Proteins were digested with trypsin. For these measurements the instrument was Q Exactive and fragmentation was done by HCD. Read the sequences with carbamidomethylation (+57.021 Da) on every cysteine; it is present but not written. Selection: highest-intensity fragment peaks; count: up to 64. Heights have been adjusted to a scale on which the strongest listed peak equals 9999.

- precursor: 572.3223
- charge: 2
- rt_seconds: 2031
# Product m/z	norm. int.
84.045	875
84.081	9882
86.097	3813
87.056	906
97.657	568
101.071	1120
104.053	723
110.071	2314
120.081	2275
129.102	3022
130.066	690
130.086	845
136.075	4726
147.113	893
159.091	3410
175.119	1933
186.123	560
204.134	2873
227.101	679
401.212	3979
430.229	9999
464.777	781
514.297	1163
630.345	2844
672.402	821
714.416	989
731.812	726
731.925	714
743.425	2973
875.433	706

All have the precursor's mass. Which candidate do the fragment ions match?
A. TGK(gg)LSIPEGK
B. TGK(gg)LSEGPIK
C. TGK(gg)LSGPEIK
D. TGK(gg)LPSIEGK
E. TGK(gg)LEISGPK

A, peptide TGK(gg)LSIPEGK.

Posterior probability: 99%
Peak identities:
84.045	imm. E-H2O
84.081	imm. K-NH3
86.097	imm. L/I
129.102	y1-H2O
130.086	y1-NH3
147.113	y1
186.123	y2-H2O
204.134	y2
227.101	internal PE
401.212	b3
430.229	y4
514.297	b4
630.345	y6
714.416	b6
743.425	y7